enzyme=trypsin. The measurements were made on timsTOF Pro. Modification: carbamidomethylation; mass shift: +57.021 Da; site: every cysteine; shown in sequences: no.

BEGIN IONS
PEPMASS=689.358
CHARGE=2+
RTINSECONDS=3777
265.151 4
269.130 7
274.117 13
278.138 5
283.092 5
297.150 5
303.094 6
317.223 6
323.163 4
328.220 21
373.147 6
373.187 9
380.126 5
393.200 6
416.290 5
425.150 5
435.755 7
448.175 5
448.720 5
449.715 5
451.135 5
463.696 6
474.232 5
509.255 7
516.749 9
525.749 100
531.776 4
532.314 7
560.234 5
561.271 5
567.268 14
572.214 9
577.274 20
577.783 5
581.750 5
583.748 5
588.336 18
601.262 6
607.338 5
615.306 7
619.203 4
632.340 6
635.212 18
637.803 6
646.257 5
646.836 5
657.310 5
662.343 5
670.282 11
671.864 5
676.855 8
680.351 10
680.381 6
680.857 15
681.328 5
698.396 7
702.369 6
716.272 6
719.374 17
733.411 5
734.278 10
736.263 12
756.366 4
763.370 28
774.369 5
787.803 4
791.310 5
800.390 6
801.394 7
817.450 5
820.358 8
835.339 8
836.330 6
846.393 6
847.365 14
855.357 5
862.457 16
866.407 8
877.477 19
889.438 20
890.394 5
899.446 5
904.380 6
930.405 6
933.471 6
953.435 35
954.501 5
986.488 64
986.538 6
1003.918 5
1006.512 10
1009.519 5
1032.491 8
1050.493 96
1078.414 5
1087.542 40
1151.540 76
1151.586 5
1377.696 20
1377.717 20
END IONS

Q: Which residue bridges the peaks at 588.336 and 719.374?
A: The two peaks differ by 131.038; this matches methionine (M), residue mass 131.040.

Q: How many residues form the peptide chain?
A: Peptide length = 13 residues.

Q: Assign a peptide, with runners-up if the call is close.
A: ILTPSM(ox)MGDVLGK
Confidence: probable

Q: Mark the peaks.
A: 317.223: y3 +LGK, 416.290: y4 +V, 588.336: y6 +GD, 719.374: y7 +M, 866.407: y8 +M(ox), 953.435: y9 +S, 1050.493: y10 +P, 525.749: y10^2+, 1151.540: y11 +T, 328.220: b3 +ILT, 889.438: y9-64, 986.488: y10-64, 1032.491: y10-18, 516.749: y10-18^2+, 1087.542: y11-64, 567.268: y11-18^2+, 680.351: precursor-18^2+, 680.857: precursor-17^2+, 1377.717: precursor, 635.212: int(PSM(ox)MGD)

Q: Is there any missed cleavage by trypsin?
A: No site was missed.

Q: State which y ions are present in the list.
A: y3, y4, y6, y7, y8, y9, y10 and y11.